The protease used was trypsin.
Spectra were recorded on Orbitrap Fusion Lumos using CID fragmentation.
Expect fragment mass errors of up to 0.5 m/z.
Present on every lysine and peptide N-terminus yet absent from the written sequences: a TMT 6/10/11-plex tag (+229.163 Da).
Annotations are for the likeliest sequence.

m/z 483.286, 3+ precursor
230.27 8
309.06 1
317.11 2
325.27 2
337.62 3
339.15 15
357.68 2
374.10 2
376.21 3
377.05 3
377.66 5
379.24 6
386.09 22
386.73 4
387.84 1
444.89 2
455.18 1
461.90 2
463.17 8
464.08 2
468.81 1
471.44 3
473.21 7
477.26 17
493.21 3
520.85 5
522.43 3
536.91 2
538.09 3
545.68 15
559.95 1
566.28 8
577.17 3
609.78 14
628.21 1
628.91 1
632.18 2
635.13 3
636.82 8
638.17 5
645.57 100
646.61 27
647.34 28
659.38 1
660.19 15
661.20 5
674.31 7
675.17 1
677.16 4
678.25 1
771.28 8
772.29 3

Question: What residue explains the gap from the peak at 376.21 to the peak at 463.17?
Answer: Taking the difference yields 86.96, in agreement with serine (S), residue mass 87.03.

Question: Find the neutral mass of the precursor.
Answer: It is 1446.836 Da, since (m/z − 1.00728) × 3 gives that value.

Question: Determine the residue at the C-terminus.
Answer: It is lysine (K).

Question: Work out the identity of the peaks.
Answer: 376.21 is y1; 463.17 is y2; 577.17 is y3; 674.31 is y4; 337.62 is y4(2+); 771.28 is y5; 386.09 is y5(2+); 566.28 is y8(2+); 374.10 is b2; 677.16 is b4; 339.15 is b4(2+); 660.19 is b4-NH3; 477.26 is prec-H2O(3+); 464.08 is y2 M+1; 661.20 is b4-NH3 M+1; 675.17 is y4 M+1; 678.25 is b4 M+1; 772.29 is y5 M+1

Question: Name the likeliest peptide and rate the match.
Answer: SGFRPPNSK (near certain)